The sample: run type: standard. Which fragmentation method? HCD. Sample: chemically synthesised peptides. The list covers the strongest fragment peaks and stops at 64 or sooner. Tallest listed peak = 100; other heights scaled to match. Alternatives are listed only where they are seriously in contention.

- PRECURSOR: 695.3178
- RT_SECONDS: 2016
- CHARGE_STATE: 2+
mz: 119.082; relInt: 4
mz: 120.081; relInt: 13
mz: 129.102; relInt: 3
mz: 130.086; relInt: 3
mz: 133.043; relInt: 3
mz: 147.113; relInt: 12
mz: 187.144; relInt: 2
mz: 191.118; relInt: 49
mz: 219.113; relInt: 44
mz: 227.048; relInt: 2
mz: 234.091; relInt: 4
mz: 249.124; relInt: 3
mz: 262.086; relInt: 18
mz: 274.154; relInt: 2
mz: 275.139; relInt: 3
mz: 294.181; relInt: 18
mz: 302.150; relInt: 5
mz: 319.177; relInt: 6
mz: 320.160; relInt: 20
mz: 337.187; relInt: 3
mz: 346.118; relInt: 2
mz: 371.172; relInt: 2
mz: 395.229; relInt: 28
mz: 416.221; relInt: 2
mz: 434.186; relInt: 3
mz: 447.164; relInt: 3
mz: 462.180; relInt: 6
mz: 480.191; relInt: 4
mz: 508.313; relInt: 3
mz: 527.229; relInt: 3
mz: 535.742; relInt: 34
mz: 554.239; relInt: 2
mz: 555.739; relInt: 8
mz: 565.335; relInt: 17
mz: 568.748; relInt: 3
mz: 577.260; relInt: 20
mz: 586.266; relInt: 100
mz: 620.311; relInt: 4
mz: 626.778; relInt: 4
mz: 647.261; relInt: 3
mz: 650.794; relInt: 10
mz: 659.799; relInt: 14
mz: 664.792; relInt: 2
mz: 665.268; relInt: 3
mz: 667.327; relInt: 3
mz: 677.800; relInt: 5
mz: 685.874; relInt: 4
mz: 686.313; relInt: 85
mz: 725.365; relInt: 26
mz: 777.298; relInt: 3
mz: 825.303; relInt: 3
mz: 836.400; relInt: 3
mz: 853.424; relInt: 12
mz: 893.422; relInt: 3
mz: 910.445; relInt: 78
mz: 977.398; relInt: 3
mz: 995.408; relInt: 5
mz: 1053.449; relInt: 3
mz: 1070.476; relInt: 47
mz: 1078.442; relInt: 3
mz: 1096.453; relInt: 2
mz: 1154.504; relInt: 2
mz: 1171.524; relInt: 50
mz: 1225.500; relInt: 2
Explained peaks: 147.113 -> y1, 294.181 -> y2, 395.229 -> y3, 508.313 -> y4, 565.335 -> y5, 725.365 -> y6, 853.424 -> y7, 910.445 -> y8, 1070.476 -> y9, 535.742 -> y9^2+, 1171.524 -> y10, 586.266 -> y10^2+, 659.799 -> y11^2+, 219.113 -> b2, 320.160 -> b3, 480.191 -> b4, 665.268 -> b6, 825.303 -> b7, 995.408 -> b9, 1096.453 -> b10, 129.102 -> y1-H2O, 130.086 -> y1-NH3, 836.400 -> y7-NH3, 893.422 -> y8-NH3, 1053.449 -> y9-NH3, 527.229 -> y9-NH3^2+, 1154.504 -> y10-NH3, 577.260 -> y10-H2O^2+, 650.794 -> y11-H2O^2+, 302.150 -> b3-H2O, 462.180 -> b4-H2O, 647.261 -> b6-H2O, 977.398 -> b9-H2O, 1078.442 -> b10-H2O, 191.118 -> a2, 686.313 -> precursor-H2O^2+, 234.091 -> int TC(cam)-CO, 249.124 -> int FT, 262.086 -> int TC(cam), 346.118 -> int C(cam)GQ, 447.164 -> int TC(cam)GQ, 120.081 -> Imm-F, 133.043 -> Imm-C(cam)
Best hit: AFTC(cam)GQC(cam)GLTFK (near certain, 99%)
Chemical formula: C60H92N16O18S2
Calculated monoisotopic mass: 1388.6217 Da
Share of listed intensity explained: 92%
Bonds covered: 11 of 11
Measured neutral mass: 1388.621 Da